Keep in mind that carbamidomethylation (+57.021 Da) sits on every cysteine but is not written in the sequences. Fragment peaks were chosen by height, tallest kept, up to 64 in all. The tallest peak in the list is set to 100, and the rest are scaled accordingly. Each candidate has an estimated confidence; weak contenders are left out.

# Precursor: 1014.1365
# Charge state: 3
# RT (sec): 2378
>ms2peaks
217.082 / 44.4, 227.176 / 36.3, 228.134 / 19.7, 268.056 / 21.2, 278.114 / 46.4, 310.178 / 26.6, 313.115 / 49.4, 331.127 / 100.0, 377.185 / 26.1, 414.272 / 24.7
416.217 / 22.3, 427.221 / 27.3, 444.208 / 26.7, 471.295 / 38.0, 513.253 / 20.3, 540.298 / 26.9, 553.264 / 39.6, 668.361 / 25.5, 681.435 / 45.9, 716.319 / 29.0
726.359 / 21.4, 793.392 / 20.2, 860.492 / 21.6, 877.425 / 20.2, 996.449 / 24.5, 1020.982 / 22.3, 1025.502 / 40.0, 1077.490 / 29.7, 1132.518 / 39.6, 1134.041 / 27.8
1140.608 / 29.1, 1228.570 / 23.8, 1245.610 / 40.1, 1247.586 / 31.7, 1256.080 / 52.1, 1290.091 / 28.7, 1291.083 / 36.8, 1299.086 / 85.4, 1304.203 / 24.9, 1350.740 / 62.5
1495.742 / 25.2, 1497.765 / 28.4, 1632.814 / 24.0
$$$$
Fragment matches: 331.127 is b3, 1299.086 is y21^2, 313.115 is b3-H2O, 278.114 is YN internal, 217.082 is b2, 1245.610 is y10, 1132.518 is y9, 553.264 is y4, 227.176 is LI internal, 1077.490 is y17^2, 716.319 is y5, 1290.091 is y21-H2O^2, 1134.041 is y18^2, 444.208 is b4, 310.178 is y2, 1495.742 is y12, 1632.814 is y13, 1228.570 is y10-NH3, 416.217 is a4, 228.134 is NI internal
Possible identities: {"DTNISNEINDEYHHLISDITYNEYK": 0.99}
PTMs: none
Molecular formula: C132H194N34O49
Theoretical neutral mass: 3039.3734 Da
Bond coverage: 12 of 24
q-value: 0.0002
Order not shown by the fragments: D1-T2, S5-E7, N9-Y12, H14-L15, S17-T20, N22-E23, Y24-K25

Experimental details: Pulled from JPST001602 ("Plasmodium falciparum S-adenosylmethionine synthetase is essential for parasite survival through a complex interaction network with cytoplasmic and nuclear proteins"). Conditions of this sample: organism: Plasmodium falciparum; strain: NF54; extract: streptavidin pull-down of biotinylated proteins; method: nanoLC-MS/MS Orbitrap Exploris 480 DDA positive mode. Protease: trypsin. Fragmentation method: HCD.